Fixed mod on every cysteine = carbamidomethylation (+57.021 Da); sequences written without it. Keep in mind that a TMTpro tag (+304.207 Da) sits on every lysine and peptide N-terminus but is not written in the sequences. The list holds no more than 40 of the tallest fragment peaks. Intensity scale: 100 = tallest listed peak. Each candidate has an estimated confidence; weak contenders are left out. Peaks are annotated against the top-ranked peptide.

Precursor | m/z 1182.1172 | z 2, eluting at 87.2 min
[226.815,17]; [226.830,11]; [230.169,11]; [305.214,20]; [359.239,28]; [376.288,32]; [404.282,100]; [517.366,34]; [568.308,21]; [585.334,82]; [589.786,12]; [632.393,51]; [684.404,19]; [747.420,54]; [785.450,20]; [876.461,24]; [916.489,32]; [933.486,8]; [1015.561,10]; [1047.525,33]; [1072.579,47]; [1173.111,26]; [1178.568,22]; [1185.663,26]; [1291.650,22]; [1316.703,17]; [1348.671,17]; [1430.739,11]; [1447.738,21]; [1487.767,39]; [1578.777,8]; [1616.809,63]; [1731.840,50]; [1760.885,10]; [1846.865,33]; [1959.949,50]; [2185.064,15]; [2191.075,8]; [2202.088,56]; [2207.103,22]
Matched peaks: y3 +ALR = 359.24, y5 +PE = 585.33, y6 +V = 684.40, y7 +T = 785.45, y8 +M = 916.49, y9 +V = 1015.56, y10 +G = 1072.58, y11 +L = 1185.66, y12 +M = 1316.70, y13 +N = 1430.74, y14 +G = 1487.77, y15 +E = 1616.81, y16 +D = 1731.84, y17 +D = 1846.87, y18 +I = 1959.95, b1 +V = 404.28, b2 +I = 517.37, b3 +D = 632.39, b4 +D = 747.42, b5 +E = 876.46, b6 +G = 933.49, b7 +N = 1047.53, b8 +M = 1178.57, b9 +L = 1291.65, b10 +G = 1348.67, b11 +V = 1447.74, b12 +M = 1578.78, y5-NH3 = 568.31, b14-H2O = 1760.89, a1 = 376.29, precursor-H2O++ = 1173.11, whole tag = 305.21
Possible peptides:
1. VIDDEGNMLGVMTVPEALR - high, 99%
Mods: only the fixed ones | Molecular formula: C95[13C]7H172N24[15N]2O33S2 | Monoisotopic mass: 2362.2197 Da | Error: +0.1 ppm | Bond coverage: 15 of 18 | Protein: Translation initiation factor IF-3 (infC, A0A1Z3N990) | Precursor neutral mass: 2362.220 Da | Order taken from the database: P15-E16, A17-R19

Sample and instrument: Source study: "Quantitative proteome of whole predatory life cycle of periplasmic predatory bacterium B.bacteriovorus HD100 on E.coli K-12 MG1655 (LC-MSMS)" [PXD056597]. Sample from Bdellovibrio bacteriovorus HD100. Sample conditions: strain: HD100 and K-12 MG1655; material: cell pellet; genotype: wild type; medium: Ca/HEPES buffer. The protease used was trypsin. The instrument in this experiment was Orbitrap Fusion Lumos.